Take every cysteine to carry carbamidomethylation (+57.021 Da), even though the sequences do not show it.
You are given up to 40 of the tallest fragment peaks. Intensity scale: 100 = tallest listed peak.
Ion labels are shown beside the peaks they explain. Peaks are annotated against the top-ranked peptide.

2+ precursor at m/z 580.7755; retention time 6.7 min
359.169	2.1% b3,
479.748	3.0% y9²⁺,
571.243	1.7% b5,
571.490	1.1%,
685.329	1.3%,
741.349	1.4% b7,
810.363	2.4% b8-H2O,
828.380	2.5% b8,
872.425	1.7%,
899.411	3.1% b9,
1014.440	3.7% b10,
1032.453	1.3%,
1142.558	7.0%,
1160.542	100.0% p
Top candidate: SDRPDLGSADK
Probability correct: 0.99
Mods: none; Error: -9.0 ppm; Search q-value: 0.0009; From protein: Probable electron transfer flavoprotein subunit alpha (PDIGIT_LOCUS7168, A0A9W4XJD6); Residues: 222-232; Taxon: Periconia digitata

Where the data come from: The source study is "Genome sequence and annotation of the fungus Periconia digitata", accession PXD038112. This sample is of Periconia digitata origin. Proteomic data were generated to support genome annotation of the fungus Periconia digitata, grown in several liquid media. Mycelium proteins were extracted sequentially with different buffers and analysed by LC-MS/MS. Sample conditions: strain: Y3 (CNCM I-4278); material: mycelium. Protein cleavage by trypsin. The measurements were made on timsTOF Pro.